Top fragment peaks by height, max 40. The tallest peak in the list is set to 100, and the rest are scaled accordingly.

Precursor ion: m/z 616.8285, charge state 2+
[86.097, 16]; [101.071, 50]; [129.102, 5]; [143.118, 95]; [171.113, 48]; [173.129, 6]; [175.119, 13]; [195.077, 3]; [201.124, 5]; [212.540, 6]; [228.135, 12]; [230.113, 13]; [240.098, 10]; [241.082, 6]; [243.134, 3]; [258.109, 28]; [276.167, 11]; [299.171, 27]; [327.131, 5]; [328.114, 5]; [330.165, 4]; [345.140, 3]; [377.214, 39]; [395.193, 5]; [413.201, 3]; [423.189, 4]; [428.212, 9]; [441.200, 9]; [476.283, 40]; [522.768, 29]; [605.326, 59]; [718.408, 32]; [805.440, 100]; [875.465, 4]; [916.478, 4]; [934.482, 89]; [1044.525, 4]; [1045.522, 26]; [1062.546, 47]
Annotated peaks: y1 (175.119); y2 (276.167); y3 (377.214); y4 (476.283); y5 (605.326); y6 (718.408); y7 (805.440); y8 (934.482); y9 (1062.546); b2 (171.113); b3 (299.171); b4 (428.212); y8-H2O (916.478); y9-H2O (1044.525); y9-NH3 (1045.522); y9-H2O++ (522.768); a2 (143.118); int. SL-CO (173.129); int. SL (201.124); int. VQ (228.135); int. QE-CO (230.113); int. QE-H2O (240.098); int. LE (243.134); int. QE (258.109); int. QES-H2O (327.131); int. ESL (330.165); int. QES (345.140); Imm-L/I (86.097); Imm-Q (101.071)
Best hit: AVQESLEVTTR
Probability: 99%
Molecular formula: C51H89N15O20
Share of listed intensity explained: 94%
Cleavages seen: 9 of 10
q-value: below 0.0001
Measured neutral mass: 1231.642 Da
Residues whose order the peaks leave open: A1-V2

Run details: The sample is from Microbacterium sp. Sample conditions: strain: Viu2A. Protease: trypsin. The measurements were made on Q Exactive HF.